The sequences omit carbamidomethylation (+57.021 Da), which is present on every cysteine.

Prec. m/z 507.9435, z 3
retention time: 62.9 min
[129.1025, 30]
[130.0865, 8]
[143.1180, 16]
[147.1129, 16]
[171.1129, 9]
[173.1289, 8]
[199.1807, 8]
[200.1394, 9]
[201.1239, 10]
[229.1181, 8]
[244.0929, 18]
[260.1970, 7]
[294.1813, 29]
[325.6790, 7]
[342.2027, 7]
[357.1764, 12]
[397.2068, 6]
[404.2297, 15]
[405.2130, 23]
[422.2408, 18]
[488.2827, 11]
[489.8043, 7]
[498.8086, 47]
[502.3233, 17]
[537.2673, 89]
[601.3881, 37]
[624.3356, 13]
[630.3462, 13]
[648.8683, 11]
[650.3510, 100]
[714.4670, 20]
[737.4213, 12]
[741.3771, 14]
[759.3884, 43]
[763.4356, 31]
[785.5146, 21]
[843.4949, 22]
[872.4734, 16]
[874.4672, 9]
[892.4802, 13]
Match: AKLSTEELLDQFK (confidence 0.99)
PTMs: none
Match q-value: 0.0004
Residues the ladder does not order: A1-K2, L3-E6
Assignments:
- 129.1025: y1-H2O
- 130.0865: y1-NH3
- 147.1129: y1
- 173.1289: int LS-CO
- 200.1394: b2
- 201.1239: int LS
- 229.1181: int LD
- 244.0929: int DQ
- 294.1813: y2
- 325.6790: y5 2+
- 342.2027: int LLD
- 357.1764: int LDQ
- 404.2297: y3-H2O
- 405.2130: y3-NH3
- 422.2408: y3
- 537.2673: y4
- 630.3462: b6
- 650.3510: y5
- 741.3771: b7-H2O
- 759.3884: b7
- 763.4356: y6
- 872.4734: b8
- 874.4672: y7-H2O
- 892.4802: y7

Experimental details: enzyme=trypsin. Measured on Q Exactive (HCD).